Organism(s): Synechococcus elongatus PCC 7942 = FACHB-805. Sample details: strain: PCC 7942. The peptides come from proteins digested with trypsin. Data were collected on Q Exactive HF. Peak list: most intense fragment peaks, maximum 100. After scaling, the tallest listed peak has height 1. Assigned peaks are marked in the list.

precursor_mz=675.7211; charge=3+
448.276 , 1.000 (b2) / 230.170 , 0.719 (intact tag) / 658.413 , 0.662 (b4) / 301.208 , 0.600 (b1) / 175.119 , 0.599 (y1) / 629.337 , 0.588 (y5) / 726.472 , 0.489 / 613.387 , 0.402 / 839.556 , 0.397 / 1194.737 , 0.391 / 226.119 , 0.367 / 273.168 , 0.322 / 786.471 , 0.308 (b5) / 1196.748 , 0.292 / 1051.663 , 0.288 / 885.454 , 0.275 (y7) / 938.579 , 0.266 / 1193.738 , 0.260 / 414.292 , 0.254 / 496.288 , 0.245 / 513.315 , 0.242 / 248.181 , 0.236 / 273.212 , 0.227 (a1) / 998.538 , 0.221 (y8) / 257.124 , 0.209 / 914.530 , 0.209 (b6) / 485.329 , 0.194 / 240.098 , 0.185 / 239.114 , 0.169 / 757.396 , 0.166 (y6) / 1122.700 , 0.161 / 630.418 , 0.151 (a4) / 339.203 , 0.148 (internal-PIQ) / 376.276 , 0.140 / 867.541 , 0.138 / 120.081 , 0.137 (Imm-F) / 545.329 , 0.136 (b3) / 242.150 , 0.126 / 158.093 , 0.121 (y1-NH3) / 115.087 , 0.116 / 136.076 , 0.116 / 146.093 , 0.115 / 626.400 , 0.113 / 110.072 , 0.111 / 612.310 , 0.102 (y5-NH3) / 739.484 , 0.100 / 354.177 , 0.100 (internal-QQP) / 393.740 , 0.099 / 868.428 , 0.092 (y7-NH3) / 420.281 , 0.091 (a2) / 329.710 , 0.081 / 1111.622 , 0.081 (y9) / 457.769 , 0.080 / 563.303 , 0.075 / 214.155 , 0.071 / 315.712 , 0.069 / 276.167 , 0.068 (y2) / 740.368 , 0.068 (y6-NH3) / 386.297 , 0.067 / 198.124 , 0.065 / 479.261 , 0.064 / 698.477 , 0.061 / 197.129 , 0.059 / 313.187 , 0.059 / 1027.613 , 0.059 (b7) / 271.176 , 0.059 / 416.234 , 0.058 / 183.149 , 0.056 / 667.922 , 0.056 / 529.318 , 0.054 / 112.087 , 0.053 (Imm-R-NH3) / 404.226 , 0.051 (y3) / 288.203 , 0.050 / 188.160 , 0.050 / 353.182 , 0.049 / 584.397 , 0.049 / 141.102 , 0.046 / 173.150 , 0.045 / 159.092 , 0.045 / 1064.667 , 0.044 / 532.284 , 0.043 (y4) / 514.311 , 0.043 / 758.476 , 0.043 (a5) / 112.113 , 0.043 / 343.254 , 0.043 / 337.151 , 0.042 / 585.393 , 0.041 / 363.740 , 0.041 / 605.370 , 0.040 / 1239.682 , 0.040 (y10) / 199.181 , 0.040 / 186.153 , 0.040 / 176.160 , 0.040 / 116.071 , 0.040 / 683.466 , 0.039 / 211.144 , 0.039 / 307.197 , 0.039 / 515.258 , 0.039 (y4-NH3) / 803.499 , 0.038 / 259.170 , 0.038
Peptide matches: {"(tmt)-AFPIQQLLQQPQQTR": "confident, 99%"}
Modified residues: a TMT 6/10/11-plex tag on the N-terminus
Chemical formula: C88[13C]4H150N25[15N]O25
Calculated mass: 2024.1370 Da
Error: +2.2 ppm
Intensity explained: 46%
Measured neutral mass: 2024.141 Da
Probable second peptide in the scan: (tmt)-ALAQLLPQLR, 2+, precursor 676.44. Ions: 288.20 is y2, 414.29 is b2, 485.33 is b3, 513.32 is y4, 613.39 is b4, 626.40 is y5, 726.47 is b5, 739.48 is y6, 839.56 is b6, 867.54 is y7, 938.58 is y8, 1051.66 is y9, 1064.67 is b8